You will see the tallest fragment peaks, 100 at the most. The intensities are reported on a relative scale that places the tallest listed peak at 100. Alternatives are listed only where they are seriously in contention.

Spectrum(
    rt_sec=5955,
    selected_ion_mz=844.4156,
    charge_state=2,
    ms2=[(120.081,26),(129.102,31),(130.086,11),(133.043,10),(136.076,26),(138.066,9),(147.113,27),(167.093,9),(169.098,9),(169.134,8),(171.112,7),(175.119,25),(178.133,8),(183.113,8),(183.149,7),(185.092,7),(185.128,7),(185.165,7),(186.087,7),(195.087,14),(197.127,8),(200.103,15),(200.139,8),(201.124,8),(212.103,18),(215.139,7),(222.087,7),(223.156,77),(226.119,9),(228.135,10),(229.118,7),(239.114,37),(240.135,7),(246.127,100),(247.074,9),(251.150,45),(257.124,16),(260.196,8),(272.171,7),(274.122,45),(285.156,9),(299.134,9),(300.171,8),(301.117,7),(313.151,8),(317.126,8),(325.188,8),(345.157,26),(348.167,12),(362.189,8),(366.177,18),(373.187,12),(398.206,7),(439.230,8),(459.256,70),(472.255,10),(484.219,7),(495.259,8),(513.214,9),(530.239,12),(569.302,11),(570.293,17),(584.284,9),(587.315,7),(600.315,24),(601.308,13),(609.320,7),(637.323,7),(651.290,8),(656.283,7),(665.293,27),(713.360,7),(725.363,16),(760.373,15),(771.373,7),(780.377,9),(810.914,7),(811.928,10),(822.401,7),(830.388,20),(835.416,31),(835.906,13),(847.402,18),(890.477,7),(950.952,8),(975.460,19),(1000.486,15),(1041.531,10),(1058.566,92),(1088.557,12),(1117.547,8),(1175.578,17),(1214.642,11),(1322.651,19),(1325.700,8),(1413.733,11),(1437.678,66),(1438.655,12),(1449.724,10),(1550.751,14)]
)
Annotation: y8 at 760.37 | y9 +S at 847.40 | y10 +Q at 975.46 | y11 +L at 1088.56 | y12 +S at 1175.58 | y13 +F at 1322.65 | y14 +D at 1437.68 | y15 +I at 1550.75 | b2 +HI at 251.15 | b3 +D at 366.18 | b6 +FSL at 713.36 | y9-NH3 at 830.39 | b3-H2O at 348.17 | a2 at 223.16 | precursor-H2O^2 at 835.42 | precursor-NH3^2 at 835.91 | QSP internal at 313.15 | imm. F at 120.08 | imm. Y at 136.08
Suggested sequence: HIDFSLQSPYGGGRPG
Est. probability: 0.99
Calculated mass: 1686.8114 Da
Precursor error: +3.1 ppm
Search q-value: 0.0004
Taxon: Caenorhabditis elegans
Precursor neutral mass: 1686.817 Da
Peptide ends: one end was not made by the enzyme

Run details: Species listed for the study: Caenorhabditis elegans and Homo sapiens. Protease: trypsin. Measured on Q Exactive HF (HCD).